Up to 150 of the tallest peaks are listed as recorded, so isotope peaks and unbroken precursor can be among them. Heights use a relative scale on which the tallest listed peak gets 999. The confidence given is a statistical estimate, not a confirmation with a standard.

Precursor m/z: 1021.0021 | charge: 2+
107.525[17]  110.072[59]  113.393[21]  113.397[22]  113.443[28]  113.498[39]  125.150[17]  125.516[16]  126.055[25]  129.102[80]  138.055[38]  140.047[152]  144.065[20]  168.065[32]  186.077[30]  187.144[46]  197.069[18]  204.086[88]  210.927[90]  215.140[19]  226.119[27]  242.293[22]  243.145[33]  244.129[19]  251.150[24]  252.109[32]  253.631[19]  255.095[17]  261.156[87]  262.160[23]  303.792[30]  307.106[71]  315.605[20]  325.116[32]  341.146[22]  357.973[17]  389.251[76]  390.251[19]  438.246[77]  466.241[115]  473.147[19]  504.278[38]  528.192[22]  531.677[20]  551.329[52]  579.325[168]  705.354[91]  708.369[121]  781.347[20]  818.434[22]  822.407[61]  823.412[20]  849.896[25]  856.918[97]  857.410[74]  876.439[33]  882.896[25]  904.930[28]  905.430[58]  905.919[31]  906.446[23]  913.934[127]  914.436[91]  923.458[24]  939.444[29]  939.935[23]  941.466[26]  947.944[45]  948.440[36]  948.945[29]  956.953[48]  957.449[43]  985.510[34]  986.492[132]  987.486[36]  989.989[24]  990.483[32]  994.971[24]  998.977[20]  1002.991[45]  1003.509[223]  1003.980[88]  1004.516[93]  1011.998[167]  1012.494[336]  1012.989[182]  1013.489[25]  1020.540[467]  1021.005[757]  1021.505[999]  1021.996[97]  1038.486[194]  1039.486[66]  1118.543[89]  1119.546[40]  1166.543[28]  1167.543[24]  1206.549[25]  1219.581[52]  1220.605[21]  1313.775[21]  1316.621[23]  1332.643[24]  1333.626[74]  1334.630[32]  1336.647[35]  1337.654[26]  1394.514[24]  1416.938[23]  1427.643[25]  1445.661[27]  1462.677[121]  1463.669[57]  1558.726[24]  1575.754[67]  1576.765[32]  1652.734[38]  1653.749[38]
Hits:
* TINHLENTN[Deamidated]QGLSNDKNK (high)
PTMs: deamidation on N9 | Precursor error: +1.2 ppm | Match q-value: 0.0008 | Residues the ladder does not order: T1-I2, S13-N14
Assignments: 261.156 is y2 +NK | 389.251 is y3 +K | 504.278 is y4 +D | 705.354 is y6 +SN | 818.434 is y7 +L | 1003.509 is y9 +QG | 1118.543 is y10 +N[Deamidated] | 1219.581 is y11 +T | 1333.626 is y12 +N | 1462.677 is y13 +E | 1575.754 is y14 +L | 856.918 is y15^2 +H | 913.934 is y16^2 +N | 215.140 is b2 +TI | 466.241 is b4 +NH | 579.325 is b5 +L | 708.369 is b6 +E | 822.407 is b7 +N | 923.458 is b8 +T | 1038.486 is b9 +N[Deamidated] | 1166.543 is b10 +Q | 1336.647 is b12 +GL | 1652.734 is b15 +SND | 947.944 is b17^2 +KN | 129.102 is y1-18 | 243.145 is y2-18 | 244.129 is y2-17 | 985.510 is y9-18 | 986.492 is y9-17 | 1316.621 is y12-17 | 1445.661 is y13-17 | 1558.726 is y14-17 | 904.930 is y16-18^2 | 1206.549 is b11-17 | 939.444 is b17-17^2 | 187.144 is a2 | 438.246 is a4 | 551.329 is a5 | 1011.998 is prec-18^2 | 1012.494 is prec-17^2 | 1021.005 is prec^2 | 251.150 is internal HL | 252.109 is internal NH | 110.072 is immonium H | 262.160 is y2+i | 390.251 is y3+i | 823.412 is b7+i | 905.430 is y16-18^2+i | 914.436 is y16^2+i | 948.440 is b17^2+i | 948.945 is b17^2+2i | 1004.516 is y9+i | 1012.989 is prec-17^2+i | 1013.489 is prec-17^2+2i | 1021.505 is prec^2+i | 1039.486 is b9+i | 1119.546 is y10+i | 1167.543 is b10+i | 1334.630 is y12+i | 1337.654 is b12+i | 1463.669 is y13+i | 1576.765 is y14+i | 1653.749 is b15+i

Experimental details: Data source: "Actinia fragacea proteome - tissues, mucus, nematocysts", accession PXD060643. The sample comes from Actinia fragacea. Experimental condition: extract: SDT buffer protein extract, trypsin digest. Cleaved with trypsin. For these measurements the instrument was Q Exactive HF and fragmentation was done by HCD.